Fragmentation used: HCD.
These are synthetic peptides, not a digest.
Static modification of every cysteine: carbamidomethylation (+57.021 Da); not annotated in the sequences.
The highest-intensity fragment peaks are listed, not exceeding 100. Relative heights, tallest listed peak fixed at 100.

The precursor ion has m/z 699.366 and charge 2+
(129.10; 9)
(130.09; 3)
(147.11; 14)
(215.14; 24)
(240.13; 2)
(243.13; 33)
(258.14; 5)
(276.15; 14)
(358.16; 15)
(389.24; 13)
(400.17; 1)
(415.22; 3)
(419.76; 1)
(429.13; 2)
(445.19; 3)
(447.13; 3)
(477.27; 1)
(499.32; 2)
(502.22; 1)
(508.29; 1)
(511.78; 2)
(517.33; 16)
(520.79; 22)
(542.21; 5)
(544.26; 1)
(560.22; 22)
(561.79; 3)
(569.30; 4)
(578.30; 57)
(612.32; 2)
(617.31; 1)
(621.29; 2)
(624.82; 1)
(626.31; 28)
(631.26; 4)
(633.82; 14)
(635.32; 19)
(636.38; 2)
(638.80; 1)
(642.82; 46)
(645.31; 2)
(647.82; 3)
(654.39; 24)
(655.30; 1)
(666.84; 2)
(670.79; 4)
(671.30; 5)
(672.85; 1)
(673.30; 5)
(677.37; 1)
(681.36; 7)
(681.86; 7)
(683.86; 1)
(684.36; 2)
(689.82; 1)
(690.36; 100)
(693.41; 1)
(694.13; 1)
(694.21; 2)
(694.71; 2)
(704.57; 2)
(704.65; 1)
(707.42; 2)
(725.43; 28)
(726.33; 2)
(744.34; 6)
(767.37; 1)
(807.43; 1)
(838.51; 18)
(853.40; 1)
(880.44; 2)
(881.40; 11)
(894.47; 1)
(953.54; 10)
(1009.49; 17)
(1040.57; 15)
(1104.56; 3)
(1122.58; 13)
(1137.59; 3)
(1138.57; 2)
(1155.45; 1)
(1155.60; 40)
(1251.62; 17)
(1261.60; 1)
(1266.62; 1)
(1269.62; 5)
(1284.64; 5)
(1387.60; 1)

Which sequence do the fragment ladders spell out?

The precursor ion (m/z 699.366, charge 2+) has a neutral mass of 1396.717 Da.

y ladder (C-terminus first), start = water + proton (19.018):
y1 147.11: +128.09 = K
y2 276.15: +129.04 = E
y3 389.24: +113.09 = L/I
y4 517.33: +128.09 = K
y5 654.39: +137.06 = H
y6 725.43: +71.04 = A
y7 838.51: +113.08 = L/I
y8 953.54: +115.03 = D
y9 1040.57: +87.03 = S
y10 1155.60: +115.03 = D
y11 1284.64: +129.04 = E
Remaining mass between the last y ion and MH+: 113.08 = L/I

b series from the N-terminal end, starting value H+ (1.007):
b2 243.13: +242.12 = possibly E + L/I, or K + N
b3 358.16: +115.03 = D
b4 445.19: +87.03 = S
b5 560.22: +115.03 = D
b6 673.30: +113.08 = L/I
b7 744.34: +71.04 = A
b8 881.40: +137.06 = H
b9 1009.49: +128.09 = K
b10 1122.58: +113.09 = L/I
b11 1251.62: +129.04 = E
From the last b ion to the whole peptide (MH+, less water): 128.09 = K

Match = IEDSDLAHKLEK, mass (calc.) = 1396.720 Da. The masses do not tell L from I, so that choice is not read from the ladders.

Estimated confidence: confident
Fragment ions:
129.10  y_1-H2O
130.09  y_1-NH3
147.11  y_1
215.14  a_2
243.13  b_2
258.14  y_2-H2O
276.15  y_2
358.16  b_3
389.24  y_3
419.76  y_7++
445.19  b_4
447.13  int(EDSD)
477.27  y_8++
499.32  y_4-H2O
508.29  int(HKLE)
511.78  y_9-H2O++
517.33  y_4
520.79  y_9++
542.21  b_5-H2O
560.22  b_5
561.79  b_10++
569.30  y_10-H2O++
578.30  y_10++
617.31  b_11-H2O++
626.31  b_11++
633.82  y_11-H2O++
636.38  y_5-H2O
642.82  y_11++
645.31  a_6
654.39  y_5
655.30  b_6-H2O
673.30  b_6
690.36  precursor-H2O++
707.42  y_6-H2O
725.43  y_6
726.33  b_7-H2O
744.34  b_7
838.51  y_7
853.40  a_8
881.40  b_8
953.54  y_8
1009.49  b_9
1040.57  y_9
1104.56  b_10-H2O
1122.58  b_10
1137.59  y_10-H2O
1138.57  y_10-NH3
1155.60  y_10
1251.62  b_11
1266.62  y_11-H2O
1284.64  y_11